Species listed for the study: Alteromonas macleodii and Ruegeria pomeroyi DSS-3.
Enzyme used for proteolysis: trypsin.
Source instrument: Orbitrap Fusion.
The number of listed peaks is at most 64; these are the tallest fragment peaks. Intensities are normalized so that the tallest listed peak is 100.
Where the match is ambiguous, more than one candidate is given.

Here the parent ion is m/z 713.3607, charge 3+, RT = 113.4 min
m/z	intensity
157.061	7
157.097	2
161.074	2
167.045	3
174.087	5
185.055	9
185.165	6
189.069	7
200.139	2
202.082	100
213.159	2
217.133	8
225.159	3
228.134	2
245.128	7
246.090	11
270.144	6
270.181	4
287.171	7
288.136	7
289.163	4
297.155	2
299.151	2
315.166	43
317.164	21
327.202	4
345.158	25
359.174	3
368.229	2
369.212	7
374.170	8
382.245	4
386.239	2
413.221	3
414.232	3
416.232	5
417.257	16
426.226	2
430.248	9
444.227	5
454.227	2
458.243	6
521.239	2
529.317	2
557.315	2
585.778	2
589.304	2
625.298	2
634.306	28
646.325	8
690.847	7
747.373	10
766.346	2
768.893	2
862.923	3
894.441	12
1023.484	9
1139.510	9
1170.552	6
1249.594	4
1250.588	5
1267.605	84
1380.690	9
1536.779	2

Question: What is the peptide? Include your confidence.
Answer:
1. SNLVGMGVIPFEFTGGDNRK, 0.99

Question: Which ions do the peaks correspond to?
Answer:
y3	417.257
y5	589.304
y6	646.325
y7	747.373
y8	894.441
y9	1023.484
y10	1170.552
y10²⁺	585.778
y11	1267.605
y11²⁺	634.306
y12	1380.690
y12²⁺	690.847
y14	1536.779
y14²⁺	768.893
y16²⁺	862.923
b2	202.082
b3	315.166
b4	414.232
y11-H2O	1249.594
y11-NH3	1250.588
y11-H2O²⁺	625.298
b2-NH3	185.055
b3-H2O	297.155
b5-NH3	454.227
a2	174.087
a3	287.171
a4	386.239
VG internal	157.097
GM-CO internal	161.074
LV-CO internal	185.165
GM internal	189.069
NL-CO internal	200.139
LV internal	213.159
PF-CO internal	217.133
NL internal	228.134
PF internal	245.128
GMG internal	246.090
LVG internal	270.181
VGM internal	288.136
NLV internal	327.202
VGMG internal	345.158
PFE internal	374.170
PFEF internal	521.239

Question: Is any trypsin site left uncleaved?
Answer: 1 in total, after R19.